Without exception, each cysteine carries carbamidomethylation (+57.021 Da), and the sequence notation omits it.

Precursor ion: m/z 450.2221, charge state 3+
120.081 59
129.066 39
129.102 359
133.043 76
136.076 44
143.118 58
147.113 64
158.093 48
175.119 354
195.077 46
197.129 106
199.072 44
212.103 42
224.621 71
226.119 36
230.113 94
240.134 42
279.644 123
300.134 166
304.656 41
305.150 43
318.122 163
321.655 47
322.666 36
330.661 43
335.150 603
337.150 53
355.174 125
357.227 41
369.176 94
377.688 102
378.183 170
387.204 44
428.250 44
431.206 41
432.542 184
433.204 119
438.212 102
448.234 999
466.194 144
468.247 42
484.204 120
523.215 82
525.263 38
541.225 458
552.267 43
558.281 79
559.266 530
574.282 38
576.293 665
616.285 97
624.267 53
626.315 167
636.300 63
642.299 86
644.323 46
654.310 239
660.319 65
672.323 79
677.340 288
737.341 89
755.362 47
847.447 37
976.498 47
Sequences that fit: {"EDKEGLTQICR": "firm"}
Chemical formula: C54H93N17O21S; Theoretical neutral mass: 1347.6453 Da; Intensity explained: 64%; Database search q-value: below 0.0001; Protein match: Complement component c3b, tandem duplicate 1 (LOC127354096, A0A8C4GSL5); Residues: 1614-1624; Order not fixed by the main ion series: E1-K3, G5-L6
Peak identities: 133.04 [Imm-C(cam)], 158.09 [y1-NH3], 175.12 [y1], 212.10 [internal TQ-H2O], 224.62 [y3++], 230.11 [internal TQ], 318.12 [y2-NH3], 330.66 [y5-NH3++], 335.15 [y2], 378.18 [b7-H2O++], 387.20 [y6-NH3++], 428.25 [internal KEGL], 431.21 [y3-NH3], 448.23 [y3], 484.20 [b4-H2O], 541.23 [b5-H2O], 558.28 [y4-H2O], 559.27 [y4-NH3], 576.29 [y4], 644.32 [a6], 654.31 [b6-H2O], 660.32 [y5-NH3], 672.32 [b6], 677.34 [y5], 755.36 [b7-H2O], 847.45 [y7], 976.50 [y8]

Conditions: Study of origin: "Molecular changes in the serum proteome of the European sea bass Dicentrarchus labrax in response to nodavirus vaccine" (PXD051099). Organism: Dicentrarchus labrax. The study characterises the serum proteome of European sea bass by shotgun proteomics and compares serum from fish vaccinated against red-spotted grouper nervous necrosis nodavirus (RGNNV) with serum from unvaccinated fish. Sample conditions: material: blood serum. Proteolytic enzyme: trypsin. The experiment used Orbitrap Exploris 480 as its mass spectrometer.